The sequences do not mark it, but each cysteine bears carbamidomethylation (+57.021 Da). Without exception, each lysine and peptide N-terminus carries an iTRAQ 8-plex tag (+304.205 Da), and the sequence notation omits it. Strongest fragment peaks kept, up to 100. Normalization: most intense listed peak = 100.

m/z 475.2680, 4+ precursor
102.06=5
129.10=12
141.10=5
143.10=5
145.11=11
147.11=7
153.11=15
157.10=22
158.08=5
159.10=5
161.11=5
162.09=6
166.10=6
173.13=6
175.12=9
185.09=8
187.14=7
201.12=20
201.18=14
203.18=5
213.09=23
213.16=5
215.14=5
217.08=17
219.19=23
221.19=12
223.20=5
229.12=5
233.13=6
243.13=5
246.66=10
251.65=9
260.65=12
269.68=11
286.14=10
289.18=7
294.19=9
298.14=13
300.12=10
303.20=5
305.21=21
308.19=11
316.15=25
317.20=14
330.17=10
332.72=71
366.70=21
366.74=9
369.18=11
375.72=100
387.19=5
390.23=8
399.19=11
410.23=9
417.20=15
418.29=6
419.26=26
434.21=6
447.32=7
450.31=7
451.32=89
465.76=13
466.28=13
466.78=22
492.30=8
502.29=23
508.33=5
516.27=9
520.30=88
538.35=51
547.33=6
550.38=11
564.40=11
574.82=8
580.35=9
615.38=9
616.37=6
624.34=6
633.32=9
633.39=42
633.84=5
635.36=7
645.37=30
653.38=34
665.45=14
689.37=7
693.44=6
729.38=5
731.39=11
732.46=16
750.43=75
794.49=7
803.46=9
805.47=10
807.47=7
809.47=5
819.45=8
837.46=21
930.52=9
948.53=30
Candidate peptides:
  NTLVTDLSPDSK, strong, 90%
Elemental formula: C68[13C]14H140N20[15N]2O28
Backbone bonds with an ion: 9 of 11
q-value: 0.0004
Taxon: Phaeodactylum tricornutum
Precursor neutral mass: 1897.043 Da
Marked peaks:
451.32: y1
538.35: y2
269.68: y2++
653.38: y3
750.43: y4
375.72: y4++
837.46: y5
419.26: b1
520.30: b2
732.46: b4
948.53: b6
635.36: y3-H2O
819.45: y5-H2O
410.23: y5-H2O++
624.34: y9-H2O++
502.29: b2-H2O
615.38: b3-H2O
930.52: b6-H2O
492.30: a2
157.10: int(SP-CO)
173.13: int(VT-CO)
185.09: int(SP)
187.14: int(TL-CO)
201.12: int(VT)
213.09: int(PD)
213.16: int(LV)
215.14: int(TL)
217.08: int(TD)
229.12: int(DL)
298.14: int(VTD-H2O)
300.12: int(SPD)
316.15: int(VTD)
330.17: int(TDL)
417.20: int(TDLS)
305.21: tag ion

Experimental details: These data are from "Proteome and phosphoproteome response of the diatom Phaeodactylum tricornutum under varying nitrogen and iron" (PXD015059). The origin of the sample is Phaeodactylum tricornutum. Sample conditions: material: cells. The proteins had been digested by trypsin. Note that the instrument was LTQ Orbitrap Velos.